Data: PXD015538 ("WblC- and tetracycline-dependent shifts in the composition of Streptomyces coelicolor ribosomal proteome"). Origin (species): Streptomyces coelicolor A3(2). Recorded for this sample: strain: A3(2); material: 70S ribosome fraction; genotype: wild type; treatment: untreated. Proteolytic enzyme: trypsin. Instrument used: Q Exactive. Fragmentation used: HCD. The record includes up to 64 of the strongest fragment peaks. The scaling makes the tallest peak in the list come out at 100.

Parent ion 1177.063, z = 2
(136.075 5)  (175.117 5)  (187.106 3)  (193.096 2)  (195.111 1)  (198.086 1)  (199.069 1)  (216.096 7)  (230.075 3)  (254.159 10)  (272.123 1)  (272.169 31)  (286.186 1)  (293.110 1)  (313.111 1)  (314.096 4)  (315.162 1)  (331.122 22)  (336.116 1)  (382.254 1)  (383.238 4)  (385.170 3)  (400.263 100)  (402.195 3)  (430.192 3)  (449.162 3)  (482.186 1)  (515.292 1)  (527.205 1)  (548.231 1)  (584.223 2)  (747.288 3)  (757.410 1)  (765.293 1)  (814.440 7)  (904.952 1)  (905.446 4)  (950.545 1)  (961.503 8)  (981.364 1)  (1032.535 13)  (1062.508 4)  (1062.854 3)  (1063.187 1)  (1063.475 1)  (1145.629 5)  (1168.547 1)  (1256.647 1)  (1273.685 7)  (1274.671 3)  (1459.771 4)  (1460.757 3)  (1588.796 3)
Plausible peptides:
- TNDVDGYESVQIAFGEIDPRK: 0.99
Matched intensity: 78%
Cleavages seen: 15 of 20
Protein match: Large ribosomal subunit protein uL3 (rplC, Q9L0E0)
Observed mass: 2352.111 Da
Residues whose order the peaks leave open: T1-N2, G6-Y7, E16-I17, P19-K21
Peak labels: 400.263 -> y3; 515.292 -> y4; 757.410 -> y6; 814.440 -> y7; 961.503 -> y8; 1032.535 -> y9; 1145.629 -> y10; 1273.685 -> y11; 1459.771 -> y13; 1588.796 -> y14; 904.952 -> y16^2+; 216.096 -> b2; 331.122 -> b3; 430.192 -> b4; 765.293 -> b7; 981.364 -> b9; 286.186 -> y2-NH3; 382.254 -> y3-H2O; 383.238 -> y3-NH3; 1256.647 -> y11-NH3; 198.086 -> b2-H2O; 199.069 -> b2-NH3; 313.111 -> b3-H2O; 314.096 -> b3-NH3; 527.205 -> b5-H2O; 584.223 -> b6-H2O; 747.288 -> b7-H2O; 402.195 -> a4; 1168.547 -> parent-NH3^2+; 187.106 -> internal SV; 230.075 -> internal ND; 254.159 -> internal PR; 272.123 -> internal VDG; 293.110 -> internal YE; 315.162 -> internal SVQ; 336.116 -> internal DGY; 136.075 -> Y immonium